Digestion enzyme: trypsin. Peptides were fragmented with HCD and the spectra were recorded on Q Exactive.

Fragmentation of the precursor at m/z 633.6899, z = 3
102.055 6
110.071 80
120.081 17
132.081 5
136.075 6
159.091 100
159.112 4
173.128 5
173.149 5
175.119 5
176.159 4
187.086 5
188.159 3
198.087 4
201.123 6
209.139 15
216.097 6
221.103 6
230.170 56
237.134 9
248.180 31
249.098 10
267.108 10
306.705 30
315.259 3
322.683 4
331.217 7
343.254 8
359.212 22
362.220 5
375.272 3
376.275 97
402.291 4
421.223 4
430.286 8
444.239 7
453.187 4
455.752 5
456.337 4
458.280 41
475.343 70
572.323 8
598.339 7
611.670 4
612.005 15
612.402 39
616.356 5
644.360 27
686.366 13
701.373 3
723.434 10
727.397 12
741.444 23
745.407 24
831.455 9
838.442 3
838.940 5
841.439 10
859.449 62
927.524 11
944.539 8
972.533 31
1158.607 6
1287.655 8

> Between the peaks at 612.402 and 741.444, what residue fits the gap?
The two peaks differ by 129.042; this matches glutamate (E), residue mass 129.043.

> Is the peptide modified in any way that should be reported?
Yes; a TMT 6/10/11-plex tag on the N-terminus and a TMT 6/10/11-plex tag on K11.

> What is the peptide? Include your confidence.
[TMT6plex]-EVWTNLWEHVK[TMT6plex] (confidence 0.99)

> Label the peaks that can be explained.
- 159.09: Imm-W
- 376.28: y1
- 110.07: Imm-H
- 475.34: y2
- 859.45: b5
- 230.17: tag ion
- 458.28: b2
- 612.40: y3
- 972.53: b6
- 306.71: y3^2
- 644.36: b3
- 745.41: b4
- 741.44: y4
- 359.21: b1
- 209.14: int HV-CO
- 727.40: b4-H2O
- 927.52: y5
- 267.11: int EH
- 249.10: int EH-H2O
- 841.44: b5-H2O
- 723.43: y4-H2O
- 237.13: int HV
- 831.46: a5
- 1287.66: b8
- 944.54: a6
- 430.29: a2
- 331.22: a1
- 216.10: int TN
- 102.06: Imm-E
- 1158.61: b7
- 362.22: y4-H2O^2
- 455.75: y5-NH3^2
- 453.19: int WEH
- 198.09: int TN-H2O

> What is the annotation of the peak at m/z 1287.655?
The peak at m/z 1287.655 is b8: the first 8 residues (EVWTNLWE), charge 1+.

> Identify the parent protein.
E3 ubiquitin-protein ligase RNF213 (Rnf213, E9Q555), residues 557 to 567.